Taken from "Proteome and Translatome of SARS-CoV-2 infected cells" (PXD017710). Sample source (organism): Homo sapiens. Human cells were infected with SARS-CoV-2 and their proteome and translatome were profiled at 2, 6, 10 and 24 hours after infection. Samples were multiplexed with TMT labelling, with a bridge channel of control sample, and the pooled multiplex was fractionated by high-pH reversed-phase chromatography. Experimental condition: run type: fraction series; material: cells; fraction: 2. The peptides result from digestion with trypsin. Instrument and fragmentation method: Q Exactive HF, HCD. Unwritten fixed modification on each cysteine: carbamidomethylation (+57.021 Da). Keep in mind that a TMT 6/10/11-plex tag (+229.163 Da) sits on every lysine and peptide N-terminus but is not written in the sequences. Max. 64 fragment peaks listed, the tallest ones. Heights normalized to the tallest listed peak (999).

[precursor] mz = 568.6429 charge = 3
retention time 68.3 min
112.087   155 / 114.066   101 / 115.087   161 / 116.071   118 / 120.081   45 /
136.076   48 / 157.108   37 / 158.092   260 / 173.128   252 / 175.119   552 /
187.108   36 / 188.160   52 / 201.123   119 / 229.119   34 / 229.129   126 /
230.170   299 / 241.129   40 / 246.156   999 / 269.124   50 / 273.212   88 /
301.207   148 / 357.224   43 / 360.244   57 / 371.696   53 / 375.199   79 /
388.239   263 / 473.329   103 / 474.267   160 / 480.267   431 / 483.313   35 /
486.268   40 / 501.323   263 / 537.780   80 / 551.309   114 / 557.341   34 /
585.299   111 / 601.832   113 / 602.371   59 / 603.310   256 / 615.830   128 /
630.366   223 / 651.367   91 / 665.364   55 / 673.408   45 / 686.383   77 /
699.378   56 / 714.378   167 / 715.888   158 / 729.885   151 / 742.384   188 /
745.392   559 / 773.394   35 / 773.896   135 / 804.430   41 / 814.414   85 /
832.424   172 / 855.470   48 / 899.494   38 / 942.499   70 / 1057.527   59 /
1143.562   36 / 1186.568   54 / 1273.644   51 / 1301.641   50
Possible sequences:
1) ASLEN[Deamidated]SLREVEAR (high, 99%)
PTMs: deamidation on N5
Chemical formula: C68[13C]4H123N20[15N]O26
Mass error: +0.9 ppm
Share of listed intensity explained: 80%
Bond coverage: 11 of 12
Organism: Homo sapiens
Order not shown by the fragments: L7-R8
Matched peaks: 112.087 is imm. R-17; 157.108 is y1-18; 158.092 is y1-17; 173.128 is internal SL-28; 175.119 is y1; 201.123 is internal SL; 229.119 is internal EV; 229.129 is y2-17; 230.170 is cleaved tag; 246.156 is y2; 273.212 is a1; 301.207 is b1; 357.224 is internal SLR; 360.244 is a2; 371.696 is y6-17^2+; 375.199 is y3; 388.239 is b2; 473.329 is a3; 474.267 is y4; 480.267 is y8^2+; 483.313 is b3-18; 486.268 is internal SLRE; 501.323 is b3; 537.780 is y9^2+; 551.309 is b8^2+; 585.299 is y5-18; 602.371 is a4; 603.310 is y5; 615.830 is b9^2+; 630.366 is b4; 665.364 is b10^2+; 729.885 is b11^2+; 742.384 is y6-17; 745.392 is b5; 804.430 is a6; 814.414 is b6-18; 832.424 is b6; 855.470 is y7-17; 942.499 is y8-17; 1057.527 is y9-17; 1186.568 is y10-17